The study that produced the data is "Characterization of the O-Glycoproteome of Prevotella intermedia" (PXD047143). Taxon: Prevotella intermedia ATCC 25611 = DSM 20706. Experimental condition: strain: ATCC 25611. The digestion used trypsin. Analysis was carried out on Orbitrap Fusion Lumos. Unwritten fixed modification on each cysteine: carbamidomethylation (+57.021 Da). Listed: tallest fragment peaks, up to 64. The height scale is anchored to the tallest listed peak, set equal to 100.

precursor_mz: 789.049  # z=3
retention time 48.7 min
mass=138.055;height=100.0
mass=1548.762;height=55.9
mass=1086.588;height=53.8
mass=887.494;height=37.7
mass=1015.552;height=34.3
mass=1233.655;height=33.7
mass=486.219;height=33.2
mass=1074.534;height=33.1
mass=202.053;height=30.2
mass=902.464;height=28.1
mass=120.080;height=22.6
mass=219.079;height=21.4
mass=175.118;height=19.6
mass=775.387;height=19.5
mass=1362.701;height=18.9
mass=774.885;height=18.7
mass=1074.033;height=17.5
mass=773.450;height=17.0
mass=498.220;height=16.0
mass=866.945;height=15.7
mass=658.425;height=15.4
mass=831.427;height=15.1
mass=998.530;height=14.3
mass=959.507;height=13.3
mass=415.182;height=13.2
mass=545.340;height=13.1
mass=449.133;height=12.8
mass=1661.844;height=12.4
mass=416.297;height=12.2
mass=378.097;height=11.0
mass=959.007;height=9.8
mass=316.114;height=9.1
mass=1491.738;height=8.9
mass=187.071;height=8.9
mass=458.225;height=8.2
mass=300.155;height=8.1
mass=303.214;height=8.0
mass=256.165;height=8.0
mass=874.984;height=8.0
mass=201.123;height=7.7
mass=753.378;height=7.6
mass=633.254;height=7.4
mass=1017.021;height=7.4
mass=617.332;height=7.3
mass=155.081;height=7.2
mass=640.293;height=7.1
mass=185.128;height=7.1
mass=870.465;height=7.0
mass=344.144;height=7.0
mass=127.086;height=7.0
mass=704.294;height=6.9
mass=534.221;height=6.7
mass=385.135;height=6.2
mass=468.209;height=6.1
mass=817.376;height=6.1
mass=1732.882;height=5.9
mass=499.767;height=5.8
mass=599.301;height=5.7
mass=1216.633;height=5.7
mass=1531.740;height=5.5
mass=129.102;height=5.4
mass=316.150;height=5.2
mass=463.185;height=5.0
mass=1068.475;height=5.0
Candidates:
* AM(ox)N(deam)DIAAIGEEFAQNDIELKR [fairly high, 90%]
PTMs: oxidation on M2 and deamidation on N3
Monoisotopic mass: 2364.1267 Da
Explained intensity: 76%
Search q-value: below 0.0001
Measured neutral mass: 2364.125 Da
Order taken from the database: A1-M2, N3-D4
Assigned peaks:
imm(F): 120.080
b2-64: 155.081
y1: 175.118
int(IA): 185.128
int(GE): 187.071
b2: 219.079
int(IAA): 256.165
int(DIA): 300.155
y2: 303.214
int(GEE): 316.114
int(N(deam)DI): 344.144
int(M(ox)N(deam)D): 378.097
b4-64: 385.135
int(N(deam)DIA): 415.182
y3: 416.297
b4: 449.133
int(GEEF): 463.185
b5-64: 498.220
y8-17^2: 499.767
y4: 545.340
y10^2: 617.332
b6: 633.254
b7-64: 640.293
y5: 658.425
b7: 704.294
b8-64: 753.378
y6: 773.450
y13^2: 774.885
y13^2 isotope: 775.387
b8: 817.376
y14^2: 831.427
y15^2: 866.945
y7-17: 870.465
y7: 887.494
y16^2: 902.464
y17^2: 959.007
y17^2 isotope: 959.507
y8-17: 998.530
y8: 1015.552
y19^2: 1074.033
y19^2 isotope: 1074.534
y9: 1086.588
y10-17: 1216.633
y10: 1233.655
y11: 1362.701
y12: 1491.738
y13-17: 1531.740
y13: 1548.762
y14: 1661.844
y15: 1732.882